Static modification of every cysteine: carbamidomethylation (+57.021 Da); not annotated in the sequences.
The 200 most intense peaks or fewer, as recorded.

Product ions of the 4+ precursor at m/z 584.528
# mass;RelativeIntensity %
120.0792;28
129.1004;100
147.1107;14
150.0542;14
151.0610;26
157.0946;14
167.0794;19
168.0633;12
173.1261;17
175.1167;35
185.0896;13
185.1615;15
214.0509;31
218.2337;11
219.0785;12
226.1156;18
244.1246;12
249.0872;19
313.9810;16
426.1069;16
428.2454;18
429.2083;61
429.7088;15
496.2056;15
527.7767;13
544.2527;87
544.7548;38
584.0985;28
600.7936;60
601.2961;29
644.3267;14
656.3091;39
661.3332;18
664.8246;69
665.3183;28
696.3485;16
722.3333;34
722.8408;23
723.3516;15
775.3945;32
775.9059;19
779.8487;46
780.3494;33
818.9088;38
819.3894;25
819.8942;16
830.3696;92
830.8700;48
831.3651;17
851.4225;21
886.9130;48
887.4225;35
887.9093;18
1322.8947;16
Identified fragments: 175.1167: y1 +R, 429.2083: y6^2, 544.2527: y8^2 +TE, 600.7936: y9^2 +I, 664.8246: y10^2 +Q, 722.3333: y11^2 +D, 779.8487: y12^2 +D, 830.3696: y13^2 +T, 886.9130: y14^2 +L, 249.0872: b2 +TM(ox), 656.3091: y10-17^2, 185.0896: b2-64, 219.0785: int M(ox)A, 244.1246: int DK, 428.2454: int ADKL, 120.0792: imm. F, 429.7088: y6^2 isotope, 544.7548: y8^2 isotope, 601.2961: y9^2 isotope, 722.8408: y11^2 isotope, 780.3494: y12^2 isotope, 830.8700: y13^2 isotope, 831.3651: y13^2 2nd isotope, 887.4225: y14^2 isotope
Rank 1: TM(ox)ADKLTDDQITEYRESFR - high, 99%
Monoisotopic mass: 2334.0798 Da; Cleavages seen: 10 of 18

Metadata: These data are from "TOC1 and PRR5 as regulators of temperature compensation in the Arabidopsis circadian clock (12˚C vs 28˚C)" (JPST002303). Taxonomy: Arabidopsis thaliana. Enzyme used for proteolysis: trypsin. Peptides were fragmented with HCD and the spectra were recorded on Orbitrap Exploris 480.